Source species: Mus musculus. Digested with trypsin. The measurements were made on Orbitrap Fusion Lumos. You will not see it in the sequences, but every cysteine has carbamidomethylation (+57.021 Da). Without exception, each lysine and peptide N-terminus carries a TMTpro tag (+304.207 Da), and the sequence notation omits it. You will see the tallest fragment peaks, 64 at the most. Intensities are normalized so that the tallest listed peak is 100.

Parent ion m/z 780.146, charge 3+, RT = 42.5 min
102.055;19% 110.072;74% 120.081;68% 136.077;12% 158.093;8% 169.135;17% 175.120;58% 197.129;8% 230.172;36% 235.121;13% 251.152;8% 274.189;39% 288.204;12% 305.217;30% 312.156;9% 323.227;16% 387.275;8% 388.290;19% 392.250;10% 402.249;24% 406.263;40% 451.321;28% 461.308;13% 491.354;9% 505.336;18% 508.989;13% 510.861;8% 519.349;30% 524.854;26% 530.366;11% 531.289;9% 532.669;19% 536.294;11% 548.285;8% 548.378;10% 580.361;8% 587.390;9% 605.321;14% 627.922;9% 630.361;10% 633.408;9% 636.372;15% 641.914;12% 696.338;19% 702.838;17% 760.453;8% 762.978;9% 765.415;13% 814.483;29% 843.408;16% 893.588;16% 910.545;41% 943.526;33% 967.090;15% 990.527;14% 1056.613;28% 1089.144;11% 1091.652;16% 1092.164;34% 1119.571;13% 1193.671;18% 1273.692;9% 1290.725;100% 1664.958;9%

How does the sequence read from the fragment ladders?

The precursor has m/z 780.146 and charge 3+, which gives a neutral mass of 2337.416 Da.

The y ladder begins at 19.018 (water plus a proton) and is read from the C-terminus:
y1 175.120: +156.102 = R
y2 288.204: +113.084 = L/I
y3 402.249: +114.045 = N
y4 531.289: +129.040 = E
y5 630.361: +99.072 = V
y7 814.483: +184.122 = perhaps A + L/I (order unknown)
y8 943.526: +129.043 = E
y9 1056.613: +113.087 = L/I
y10 1193.671: +137.058 = H
y11 1290.725: +97.054 = P
MH+ - last y ion: 1047.70 = a gap (residues unknown)

From the N-terminus, the b series, with one proton (1.007) as its origin:
b1 406.263: +405.256 = T with the terminal +304.21
b2 519.349: +113.086 = L/I

Given the precursor mass, the b ion at 519.349 and the y ion at 1290.725 break bonds that are 529.36 apart: perhaps K(+304.21) + P (order unknown)

Sequence with mass gaps: TL(529.36 Da)PHLE(184.122 Da)VENLR. I and L are not distinguished.

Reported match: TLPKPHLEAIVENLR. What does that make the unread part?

PK[TMTpro] weighs 529.355, for the gap of 529.36.
AI weighs 184.121, for the gap of 184.122.
Peptide mass: 2337.403 Da (calculated).

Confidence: confident
Peak labels: 1290.725: y11; 110.072: imm H; 175.120: y1; 910.545: y13 2+; 406.263: b1; 943.526: y8; 305.217: whole tag; 519.349: b2; 814.483: y7; 1056.613: y9; 524.854: b4 2+; 402.249: y3; 102.055: imm E; 1193.671: y10; 967.090: y14 2+; 235.121: internal PH; 288.204: y2; 641.914: b6 2+; 530.366: internal PK; 630.361: y5; 491.354: a2; 531.289: y4; 762.978: b8 2+; 1273.692: y11-NH3; 158.093: y1-NH3; 548.285: internal PHLEA; 251.152: internal HL